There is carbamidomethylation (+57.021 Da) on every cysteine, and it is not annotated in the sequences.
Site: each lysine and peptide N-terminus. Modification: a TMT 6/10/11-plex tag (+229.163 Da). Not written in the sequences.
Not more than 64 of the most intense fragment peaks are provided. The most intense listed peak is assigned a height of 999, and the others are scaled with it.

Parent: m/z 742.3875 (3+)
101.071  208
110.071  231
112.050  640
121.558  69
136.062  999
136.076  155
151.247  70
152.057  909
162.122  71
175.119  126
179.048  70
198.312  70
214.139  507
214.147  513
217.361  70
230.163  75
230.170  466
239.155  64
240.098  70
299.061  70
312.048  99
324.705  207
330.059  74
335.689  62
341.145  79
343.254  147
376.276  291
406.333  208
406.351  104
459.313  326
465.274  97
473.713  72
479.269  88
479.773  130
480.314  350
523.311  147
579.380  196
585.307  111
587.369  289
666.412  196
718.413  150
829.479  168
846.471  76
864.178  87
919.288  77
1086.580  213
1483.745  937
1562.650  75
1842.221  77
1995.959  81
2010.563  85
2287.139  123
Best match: IHVSYQETQQMQM(+15.99)K, probability 0.95
Modified residues: oxidation on M13 | Elemental formula: C90[13C]8H159N23[15N]2O29S2 | Error: +0.9 ppm | Explained intensity: 37% | Bonds covered: 9 of 13 | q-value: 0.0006 | Protein: Kinectin (KTN1, Q86UP2) | Residues: 394-407 | Taxon: Homo sapiens | Measured neutral mass: 2224.141 Da
Fragment ions:
101.071 → Q immonium
110.071 → H immonium
136.076 → Y immonium
230.170 → whole tag
324.705 → b4-18(2+)
343.254 → b1
376.276 → y1
459.313 → y2-64
479.269 → b6(2+)
480.314 → b2
523.311 → y2
579.380 → b3
585.307 → b8-18(2+)
587.369 → y3-64
666.412 → b4
718.413 → y4-64
829.479 → b5
846.471 → y5-64
1086.580 → b7

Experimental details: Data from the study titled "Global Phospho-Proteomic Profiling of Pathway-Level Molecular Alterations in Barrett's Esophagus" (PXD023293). Organism(s): Homo sapiens. Conditions of this sample: material: esophageal biopsy; multiplexed: Barrett's esophagus, paired adjacent normal and non-Barrett's control biopsies. Digest: trypsin. Acquisition instrument: Q Exactive HF-X. The peak lists were processed by MaxQuant, which moves fragments of known charge to their 1+ m/z.